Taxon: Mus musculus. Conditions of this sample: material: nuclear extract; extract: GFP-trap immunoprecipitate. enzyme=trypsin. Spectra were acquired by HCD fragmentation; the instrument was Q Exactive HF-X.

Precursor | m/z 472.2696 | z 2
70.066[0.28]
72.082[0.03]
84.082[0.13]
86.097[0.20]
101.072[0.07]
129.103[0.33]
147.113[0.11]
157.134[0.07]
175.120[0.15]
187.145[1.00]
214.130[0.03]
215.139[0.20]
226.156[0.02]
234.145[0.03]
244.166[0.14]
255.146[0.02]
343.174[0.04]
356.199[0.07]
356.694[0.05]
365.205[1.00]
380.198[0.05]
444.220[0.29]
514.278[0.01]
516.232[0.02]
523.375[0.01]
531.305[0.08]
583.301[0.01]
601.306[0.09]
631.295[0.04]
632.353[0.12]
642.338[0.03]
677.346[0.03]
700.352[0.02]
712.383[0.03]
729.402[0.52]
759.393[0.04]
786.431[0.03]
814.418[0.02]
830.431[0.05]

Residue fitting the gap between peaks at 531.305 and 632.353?
The distance between the peaks is 101.048, which fits the residue mass of threonine (T), 101.048.

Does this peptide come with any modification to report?
None to report.

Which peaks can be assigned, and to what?
  147.113 y1 +K
  531.305 y4 +NNR
  632.353 y5 +T
  729.402 y6 +P
  365.205 y6^2
  215.139 b2 +TL
  129.103 y1-H2O
  514.278 y4-NH3
  712.383 y6-NH3
  356.199 y6-H2O^2
  356.694 y6-NH3^2
  187.145 a2
  70.066 Imm-P
  84.082 Imm-K-NH3
  86.097 Imm-L/I

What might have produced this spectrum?
TLPTNNRK
Probability correct: 95%

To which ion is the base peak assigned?
The signal at m/z 187.145 is annotated a2: the first 2 residues (TL), charge 1+, minus CO.

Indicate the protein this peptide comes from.
Testis-expressed protein 10 (Tex10, Q3URQ0), residues 49 to 56.